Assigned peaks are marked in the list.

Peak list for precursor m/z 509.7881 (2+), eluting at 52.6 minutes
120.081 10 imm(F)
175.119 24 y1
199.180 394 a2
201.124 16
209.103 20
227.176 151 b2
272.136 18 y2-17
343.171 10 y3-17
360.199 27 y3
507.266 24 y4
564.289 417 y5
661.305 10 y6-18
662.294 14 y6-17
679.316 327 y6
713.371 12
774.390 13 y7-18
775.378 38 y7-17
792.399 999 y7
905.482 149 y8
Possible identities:
- IILDGFANR (99%)
PTMs: none; Elemental formula: C46H75N13O13; Bonds covered: 7 of 8; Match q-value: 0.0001; From protein: 2,3-bisphosphoglycerate-independent phosphoglycerate mutase (gpmI, P64269); Residues the ladder does not order: A7-N8

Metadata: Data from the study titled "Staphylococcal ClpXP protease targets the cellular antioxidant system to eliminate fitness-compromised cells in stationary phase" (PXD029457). The sample was obtained from Staphylococcus aureus. Digestion protease: trypsin. Acquisition was done on Orbitrap Fusion Lumos.